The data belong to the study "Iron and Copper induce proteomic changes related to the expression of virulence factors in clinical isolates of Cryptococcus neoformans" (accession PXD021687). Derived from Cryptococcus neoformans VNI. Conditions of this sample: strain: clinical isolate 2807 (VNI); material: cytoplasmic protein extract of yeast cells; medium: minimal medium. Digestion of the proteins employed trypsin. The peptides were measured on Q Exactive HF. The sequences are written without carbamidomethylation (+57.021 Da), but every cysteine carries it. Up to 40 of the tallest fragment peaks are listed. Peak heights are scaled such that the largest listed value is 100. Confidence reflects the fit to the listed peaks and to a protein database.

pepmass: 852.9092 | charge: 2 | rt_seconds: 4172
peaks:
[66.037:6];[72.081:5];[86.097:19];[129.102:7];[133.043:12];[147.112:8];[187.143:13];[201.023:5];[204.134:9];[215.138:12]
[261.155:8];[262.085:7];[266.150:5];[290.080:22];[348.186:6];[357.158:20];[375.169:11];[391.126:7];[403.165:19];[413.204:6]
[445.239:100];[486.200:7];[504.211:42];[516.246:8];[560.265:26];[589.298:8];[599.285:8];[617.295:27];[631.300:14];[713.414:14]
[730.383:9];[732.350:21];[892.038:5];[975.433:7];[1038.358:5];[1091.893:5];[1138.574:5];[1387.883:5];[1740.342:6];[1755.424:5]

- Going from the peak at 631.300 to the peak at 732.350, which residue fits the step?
  A residue mass of 101.048, that of threonine (T), matches the observed gap of 101.050.

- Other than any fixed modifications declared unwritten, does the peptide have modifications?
  No, nothing to report.

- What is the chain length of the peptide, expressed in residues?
  It contains 16 residues.

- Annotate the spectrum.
  imm. L/I 86.097, y1-H2O 129.102, imm. C(cam) 133.043, y1 147.112, a2 187.143, y2 204.134, b2 215.138, y3 261.155, int. TC 262.085, int. CE 290.080, y4 348.186, b3-H2O 357.158, b3 375.169, int. TCE 391.126, int. CEL 403.165, y5 445.239, b4-H2O 486.200, b4 504.211, int. CELL 516.246, y6 560.265, a5 589.298, b5-H2O 599.285, b5 617.295, y7 631.300, b6 730.383, y8 732.350, y10 975.433

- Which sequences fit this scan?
  LTCELLNETADPSGGK
Assignment confidence: secure
Other possibilities: none found

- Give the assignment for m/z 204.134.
  m/z 204.134 corresponds to y2, i.e. the last 2 residues (GK), charge 1+.

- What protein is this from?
  CAP64 gene product-related (CNAG_00701, J9VMB3), residues 483 to 498.